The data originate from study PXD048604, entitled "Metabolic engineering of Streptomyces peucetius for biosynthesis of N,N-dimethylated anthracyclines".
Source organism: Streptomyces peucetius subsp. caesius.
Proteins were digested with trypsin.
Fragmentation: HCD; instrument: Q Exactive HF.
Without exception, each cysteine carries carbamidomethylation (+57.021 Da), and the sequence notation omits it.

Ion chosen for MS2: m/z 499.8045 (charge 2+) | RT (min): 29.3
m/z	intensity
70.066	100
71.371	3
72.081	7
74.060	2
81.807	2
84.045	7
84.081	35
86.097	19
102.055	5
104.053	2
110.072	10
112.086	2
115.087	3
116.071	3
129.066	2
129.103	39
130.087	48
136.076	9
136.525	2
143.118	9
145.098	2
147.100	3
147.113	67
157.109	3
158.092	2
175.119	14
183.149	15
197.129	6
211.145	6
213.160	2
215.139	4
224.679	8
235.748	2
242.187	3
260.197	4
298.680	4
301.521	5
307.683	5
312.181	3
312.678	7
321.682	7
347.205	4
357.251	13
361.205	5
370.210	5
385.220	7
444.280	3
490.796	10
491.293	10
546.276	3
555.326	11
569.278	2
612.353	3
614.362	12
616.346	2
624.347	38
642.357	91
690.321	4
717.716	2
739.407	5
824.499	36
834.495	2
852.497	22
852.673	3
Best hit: RVELGSPIK (99%)
Modifications: none
Molecular formula: C44H79N13O13
Calculated mass: 997.5920 Da
Error: +2.4 ppm
Explained intensity: 82%
Protein match: Large ribosomal subunit protein bL9 (rplI, A0ABY6IBA9)
Species: Streptomyces peucetius
Observed mass: 997.594 Da
Order not shown by the fragments: R1-E3, L4-G5
Annotated peaks:
147.11	y1 +K
260.20	y2 +I
357.25	y3 +P
444.28	y4 +S
385.22	b3 +RVE
555.33	b5 +LG
642.36	b6 +S
321.68	b6++
739.41	b7 +P
370.21	b7++
852.50	b8 +I
129.10	y1-H2O
130.09	y1-NH3
242.19	y2-H2O
624.35	b6-H2O
312.68	b6-H2O++
361.21	b7-H2O++
614.36	a6
824.50	a8
490.80	parent-H2O++
491.29	parent-NH3++
183.15	internal PI-CO
211.15	internal PI
70.07	imm. P
72.08	imm. V
84.05	imm. E-H2O
84.08	imm. K-NH3
86.10	imm. L/I
102.06	imm. E
112.09	imm. R-NH3